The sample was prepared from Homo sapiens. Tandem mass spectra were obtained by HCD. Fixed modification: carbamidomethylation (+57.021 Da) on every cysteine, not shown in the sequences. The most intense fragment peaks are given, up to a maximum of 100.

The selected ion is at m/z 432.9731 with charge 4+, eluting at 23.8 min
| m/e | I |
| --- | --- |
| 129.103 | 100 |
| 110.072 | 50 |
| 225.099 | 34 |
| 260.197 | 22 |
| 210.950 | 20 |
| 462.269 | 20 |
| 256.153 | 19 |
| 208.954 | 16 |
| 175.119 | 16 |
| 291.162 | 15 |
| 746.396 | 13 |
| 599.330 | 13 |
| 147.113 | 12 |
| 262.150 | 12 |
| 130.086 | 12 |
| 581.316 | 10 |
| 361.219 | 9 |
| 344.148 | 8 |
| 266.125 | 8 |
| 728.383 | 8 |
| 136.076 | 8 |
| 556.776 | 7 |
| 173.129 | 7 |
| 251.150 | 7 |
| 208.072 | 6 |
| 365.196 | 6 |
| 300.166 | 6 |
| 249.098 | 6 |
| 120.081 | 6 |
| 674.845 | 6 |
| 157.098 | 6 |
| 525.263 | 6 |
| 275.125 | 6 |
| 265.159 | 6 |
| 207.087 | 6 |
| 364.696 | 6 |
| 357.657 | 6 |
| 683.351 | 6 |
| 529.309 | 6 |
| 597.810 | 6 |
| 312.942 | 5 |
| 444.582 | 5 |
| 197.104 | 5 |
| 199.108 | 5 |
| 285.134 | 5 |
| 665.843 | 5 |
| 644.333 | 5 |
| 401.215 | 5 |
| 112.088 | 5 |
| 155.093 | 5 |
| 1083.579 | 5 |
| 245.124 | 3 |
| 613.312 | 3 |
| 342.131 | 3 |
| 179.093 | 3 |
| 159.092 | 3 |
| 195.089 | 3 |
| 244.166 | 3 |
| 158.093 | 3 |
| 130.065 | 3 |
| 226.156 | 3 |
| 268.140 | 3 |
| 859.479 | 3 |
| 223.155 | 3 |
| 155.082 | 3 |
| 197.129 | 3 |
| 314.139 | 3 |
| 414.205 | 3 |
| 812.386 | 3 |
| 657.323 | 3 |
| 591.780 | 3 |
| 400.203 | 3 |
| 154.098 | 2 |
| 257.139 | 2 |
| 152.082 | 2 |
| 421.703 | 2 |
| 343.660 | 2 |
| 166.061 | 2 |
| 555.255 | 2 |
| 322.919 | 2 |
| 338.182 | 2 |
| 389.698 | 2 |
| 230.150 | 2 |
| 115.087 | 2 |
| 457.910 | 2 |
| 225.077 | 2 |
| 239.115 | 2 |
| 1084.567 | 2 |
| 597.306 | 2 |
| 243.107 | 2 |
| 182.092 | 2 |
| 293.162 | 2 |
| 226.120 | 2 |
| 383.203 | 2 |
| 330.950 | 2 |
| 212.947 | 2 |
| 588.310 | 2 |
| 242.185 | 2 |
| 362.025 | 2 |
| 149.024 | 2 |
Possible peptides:
* GVSHHQSHLFHTVSR [near certain, 99%]
Modified residues: none | Molecular formula: C75H113N27O21 | Monoisotopic mass: 1727.8604 Da | Mass error: +1.7 ppm | Explained intensity: 58% | Bond coverage: 10 of 14 | Taxon: Homo sapiens | Neutral mass: 1727.863 Da | Order taken from the database: G1-V2, S3-H4, H5-Q6, S7-H8
Peaks accounted for: 110.072 immonium H, 112.088 immonium R-NH3, 120.081 immonium F, 129.103 a2, 157.098 b2, 158.093 y1-NH3, 175.119 y1, 182.092 b4-H2O^2+, 197.104 int SH-CO, 207.087 int SH-H2O, 223.155 int HL-CO, 225.099 int SH, 226.120 b3-H2O, 239.115 int HT, 245.124 y2-NH3, 251.150 int HL, 257.139 int FH-CO, 262.150 y2, 266.125 int HQ, 275.125 int HH, 285.134 int FH, 291.162 y5-H2O^2+, 300.166 y5^2+, 338.182 int SHL, 361.219 y3, 364.696 y6-H2O^2+, 462.269 y4, 556.776 b10-H2O^2+, 581.316 y5-H2O, 597.306 y10-H2O^2+, 597.810 y10-NH3^2+, 599.330 y5, 665.843 y11-H2O^2+, 674.845 y11^2+, 728.383 y6-H2O, 746.396 y6, 859.479 y7, 1083.579 y9